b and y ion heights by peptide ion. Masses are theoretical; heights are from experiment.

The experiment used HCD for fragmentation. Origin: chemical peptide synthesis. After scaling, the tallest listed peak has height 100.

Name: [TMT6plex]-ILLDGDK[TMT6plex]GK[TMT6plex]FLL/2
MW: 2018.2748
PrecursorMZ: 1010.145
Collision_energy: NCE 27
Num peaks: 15
343.254 9 b(1)
456.338 10 b(2)
569.422 19 b(3)
582.399 25 y(6)++
668.424 100 y(8)++
684.449 60 b(4)
725.937 12 y(9)++
814.521 23 b(9)++
839.021 14 y(11)++
856.498 34 b(6)
888.055 21 b(10)++
944.597 61 b(11)++
1163.792 24 y(6)
1335.840 34 y(8)
1450.867 7 y(9)

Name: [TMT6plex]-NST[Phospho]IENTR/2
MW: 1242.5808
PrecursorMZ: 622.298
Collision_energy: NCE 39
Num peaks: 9
175.119 99 y(1)
276.167 31 y(2)
344.213 83 b(1)
390.210 100 y(3)
431.245 31 b(2)
519.252 40 y(4)
632.336 90 y(5)
854.386 9 b(5)
968.429 4 b(6)

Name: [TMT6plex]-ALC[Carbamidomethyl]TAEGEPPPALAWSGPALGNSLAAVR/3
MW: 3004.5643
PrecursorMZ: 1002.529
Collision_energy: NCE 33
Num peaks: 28
175.119 9 y(1)
274.187 3 y(2)
301.207 4 b(1)
345.224 4 y(3)
414.291 3 b(2)
416.262 4 y(4)
529.346 3 y(5)
534.812 6 y(11)++
563.322 2 y(12)++
574.322 3 b(3)
616.378 3 y(6)
675.370 5 b(4)
730.421 3 y(7)
746.407 9 b(5)
787.442 27 y(8)
875.449 11 b(6)
900.526 8 y(9)
924.510 13 y(19)++
932.471 9 b(7)
973.036 25 y(20)++
1061.513 100 b(8)
1068.616 23 y(11)
1125.637 29 y(12)
1158.566 9 b(9)
1212.670 23 y(13)
1398.749 8 y(14)
1469.786 4 y(15)
1607.830 3 b(14)

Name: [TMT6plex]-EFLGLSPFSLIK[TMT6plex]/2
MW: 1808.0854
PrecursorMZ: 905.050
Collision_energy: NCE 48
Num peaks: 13
359.213 100 b(1)
376.276 37 y(1)
489.360 17 y(2)
506.281 61 b(2)
602.444 5 y(3)
619.365 31 b(3)
676.387 53 b(4)
689.476 7 y(4)
789.471 14 b(5)
836.544 2 y(5)
876.503 11 b(6)
933.597 4 y(6)
1020.629 2 y(7)

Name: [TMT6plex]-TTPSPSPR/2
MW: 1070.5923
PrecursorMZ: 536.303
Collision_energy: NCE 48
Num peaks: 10
175.119 44 y(1)
272.172 44 y(2)
331.218 61 b(1)
432.266 100 b(2)
456.257 29 y(4)
543.289 7 y(5)
616.350 80 b(4)
640.341 39 y(6)
741.389 14 y(7)
800.435 10 b(6)

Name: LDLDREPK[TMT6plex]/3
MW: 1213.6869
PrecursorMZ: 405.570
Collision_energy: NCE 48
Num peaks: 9
229.118 41 b(2)
237.168 10 y(2)++
376.276 61 y(1)
379.740 23 y(4)++
437.253 5 y(5)++
473.328 100 y(2)
493.795 9 y(6)++
551.309 3 y(7)++
602.371 9 y(3)

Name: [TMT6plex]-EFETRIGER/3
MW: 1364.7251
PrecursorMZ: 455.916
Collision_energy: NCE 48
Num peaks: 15
175.119 95 y(1)
181.095 2 y(3)++
304.162 6 y(2)
315.688 5 y(5)++
359.213 100 b(1)
361.183 49 y(3)
366.212 24 y(6)++
430.733 2 y(7)++
446.740 7 b(5)++
474.267 43 y(4)
504.267 6 y(8)++
506.281 47 b(2)
596.314 4 b(8)++
635.324 29 b(3)
736.371 5 b(4)

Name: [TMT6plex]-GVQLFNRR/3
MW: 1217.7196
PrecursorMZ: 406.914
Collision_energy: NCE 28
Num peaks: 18
166.114 5 y(2)++
175.119 70 y(1)
223.135 8 y(3)++
287.192 11 b(1)
296.669 17 y(4)++
331.220 4 y(2)
353.211 13 y(5)++
386.260 79 b(2)
417.241 8 y(6)++
445.263 18 y(3)
466.775 6 y(7)++
514.319 100 b(3)
522.811 40 b(7)++
592.331 11 y(4)
627.403 34 b(4)
705.415 2 y(5)
774.471 4 b(5)
888.514 2 b(6)

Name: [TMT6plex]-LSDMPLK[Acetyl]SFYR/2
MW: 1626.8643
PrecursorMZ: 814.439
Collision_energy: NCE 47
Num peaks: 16
175.119 53 y(1)
338.182 8 y(2)
343.254 33 b(1)
428.240 2 y(6)++
430.286 15 b(2)
485.251 6 y(3)
542.286 1 y(8)++
545.313 100 b(3)
572.283 4 y(4)
676.354 20 b(4)
727.384 2 b(10)++
742.388 2 y(5)
773.406 4 b(5)
855.472 1 y(6)
886.491 3 b(6)
952.525 2 y(7)

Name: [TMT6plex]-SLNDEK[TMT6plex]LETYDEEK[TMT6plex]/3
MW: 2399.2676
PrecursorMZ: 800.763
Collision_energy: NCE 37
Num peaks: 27
317.202 35 b(1)
376.276 60 y(1)
430.286 18 b(2)
505.318 32 y(2)
544.329 17 b(3)
573.332 46 b(6)++
629.874 25 b(7)++
634.361 71 y(3)
659.356 100 b(4)
694.395 53 b(8)++
744.919 21 b(9)++
749.388 33 y(4)
788.399 25 b(5)
806.945 17 y(9)++
826.451 10 b(10)++
871.467 58 y(10)++
883.964 50 b(11)++
912.451 30 y(5)
948.486 22 b(12)++
986.002 12 y(12)++
1013.007 14 b(13)++
1013.499 48 y(6)
1042.544 14 y(13)++
1142.542 25 y(7)
1145.657 5 b(6)
1255.625 17 y(8)
1387.783 6 b(8)

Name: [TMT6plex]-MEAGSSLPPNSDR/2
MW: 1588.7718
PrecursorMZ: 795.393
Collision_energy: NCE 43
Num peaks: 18
175.119 100 y(1)
290.146 8 y(2)
361.211 52 b(1)
377.178 10 y(3)
490.253 69 b(2)
561.290 21 b(3)
588.274 19 y(5)
618.312 27 b(4)
685.326 58 y(6)
705.344 44 b(5)
792.376 66 b(6)
798.410 8 y(7)
885.442 8 y(8)
905.460 20 b(7)
972.474 7 y(9)
1029.496 12 y(10)
1100.533 16 y(11)
1229.576 11 y(12)

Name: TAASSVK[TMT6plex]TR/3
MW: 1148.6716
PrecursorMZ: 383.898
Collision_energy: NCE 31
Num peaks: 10
173.092 14 b(2)
175.119 7 y(1)
276.167 2 y(2)
317.216 1 y(3)++
366.750 2 y(4)++
410.266 7 y(5)++
453.782 28 y(6)++
489.301 100 y(7)++
524.819 36 y(8)++
906.557 1 y(6)